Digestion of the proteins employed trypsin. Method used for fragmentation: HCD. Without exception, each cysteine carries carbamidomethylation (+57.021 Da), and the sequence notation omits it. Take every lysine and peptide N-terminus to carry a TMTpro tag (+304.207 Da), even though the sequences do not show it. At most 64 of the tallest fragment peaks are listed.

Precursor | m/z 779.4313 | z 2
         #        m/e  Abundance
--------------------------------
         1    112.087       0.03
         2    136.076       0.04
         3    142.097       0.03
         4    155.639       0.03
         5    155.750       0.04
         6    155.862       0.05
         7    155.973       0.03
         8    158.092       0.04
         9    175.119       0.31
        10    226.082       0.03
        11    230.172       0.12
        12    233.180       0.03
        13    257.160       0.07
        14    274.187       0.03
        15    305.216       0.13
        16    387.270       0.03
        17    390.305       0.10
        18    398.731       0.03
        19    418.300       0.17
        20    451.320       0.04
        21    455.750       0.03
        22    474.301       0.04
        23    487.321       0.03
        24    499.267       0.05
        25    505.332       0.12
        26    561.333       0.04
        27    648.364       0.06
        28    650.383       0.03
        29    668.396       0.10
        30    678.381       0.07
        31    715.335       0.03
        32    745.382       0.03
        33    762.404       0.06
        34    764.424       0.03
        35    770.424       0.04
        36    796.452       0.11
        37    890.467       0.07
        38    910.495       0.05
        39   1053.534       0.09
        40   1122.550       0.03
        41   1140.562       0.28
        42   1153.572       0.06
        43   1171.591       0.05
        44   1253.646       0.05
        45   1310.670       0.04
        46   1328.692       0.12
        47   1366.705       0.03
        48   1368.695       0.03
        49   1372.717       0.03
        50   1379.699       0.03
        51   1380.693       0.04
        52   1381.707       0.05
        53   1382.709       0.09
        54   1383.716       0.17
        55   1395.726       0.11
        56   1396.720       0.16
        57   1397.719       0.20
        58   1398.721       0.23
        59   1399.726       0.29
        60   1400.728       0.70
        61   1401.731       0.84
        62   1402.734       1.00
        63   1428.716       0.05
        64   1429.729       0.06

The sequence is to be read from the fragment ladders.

The uncharged mass of the precursor at m/z 779.4313 (2+) is 1556.848 Da.

Series: y; read from: C-terminus; start: water plus a proton (19.018):
y1 175.119: +156.101 = R
y2 274.187: +99.068 = V
y3 387.270: +113.083 = L/I
y4 474.301: +87.031 = S
y5 561.333: +87.032 = S
y6 648.364: +87.031 = S
y7 762.404: +114.040 = N
y8 890.467: +128.063 = Q
y9 1053.534: +163.067 = Y
y10 1140.562: +87.028 = S
Subtract the last y ion from the whole peptide (MH+): 417.29 = L/I with the terminal +304.21

b series, reading in from the N-terminus, initial value a proton (1.007):
b1 418.300: +417.293 = L/I with the terminal +304.21
b2 505.332: +87.032 = S
b3 668.396: +163.064 = Y
b4 796.452: +128.056 = Q
b5 910.495: +114.043 = N
b ion 1171.591: +261.096 = perhaps C(+57.02) + T, or F + N, or M(+15.99) + N (order unknown)
(MH+ - H2O) less the final b ion: 368.25 = an unread stretch

LSYQNSSSIVR is the matched peptide, and its calculated mass is 1556.848 Da. Telling L from I takes more than these masses.

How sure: 0.99
Identified fragments: 112.087 imm R-NH3; 136.076 imm Y; 158.092 y(1)-NH3; 175.119 y(1); 257.160 y(2)-NH3; 274.187 y(2); 305.216 intact tag; 387.270 y(3); 390.305 a(1); 418.300 b(1); 474.301 y(4); 487.321 b(2)-H2O; 505.332 b(2); 561.333 y(5); 648.364 y(6); 650.383 b(3)-H2O; 668.396 b(3); 745.382 y(7)-NH3; 762.404 y(7); 770.424 precursor-H2O²⁺; 796.452 b(4); 890.467 y(8); 910.495 b(5); 1053.534 y(9); 1122.550 y(10)-H2O; 1140.562 y(10); 1153.572 b(8)-H2O; 1171.591 b(8); 1366.705 b(10)-NH3